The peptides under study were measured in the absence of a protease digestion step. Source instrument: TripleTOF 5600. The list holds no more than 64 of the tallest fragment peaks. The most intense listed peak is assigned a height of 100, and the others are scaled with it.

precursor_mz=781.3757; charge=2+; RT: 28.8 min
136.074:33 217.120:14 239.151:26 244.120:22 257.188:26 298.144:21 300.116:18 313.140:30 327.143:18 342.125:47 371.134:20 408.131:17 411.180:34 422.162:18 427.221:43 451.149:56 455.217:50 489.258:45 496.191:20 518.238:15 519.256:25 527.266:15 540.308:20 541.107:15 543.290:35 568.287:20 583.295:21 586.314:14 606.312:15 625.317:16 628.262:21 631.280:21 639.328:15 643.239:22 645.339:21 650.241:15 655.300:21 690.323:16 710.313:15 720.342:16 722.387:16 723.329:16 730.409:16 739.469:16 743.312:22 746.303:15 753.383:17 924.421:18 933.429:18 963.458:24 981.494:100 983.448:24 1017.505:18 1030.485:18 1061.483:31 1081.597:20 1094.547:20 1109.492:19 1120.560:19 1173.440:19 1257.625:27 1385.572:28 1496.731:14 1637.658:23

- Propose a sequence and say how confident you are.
  LPEDIAGGVEIYNGD - 99%

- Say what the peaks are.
  y6 at 710.313, b4 at 455.217, b5 at 568.287, b6 at 639.328, b8 at 753.383, b10 at 981.494, b12 at 1257.625, y4-NH3 at 451.149, a4 at 427.221, a5 at 540.308, imm. Y at 136.074

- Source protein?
  V-type proton ATPase subunit E 1 (ATP6V1E1, P36543), residues 173 to 187.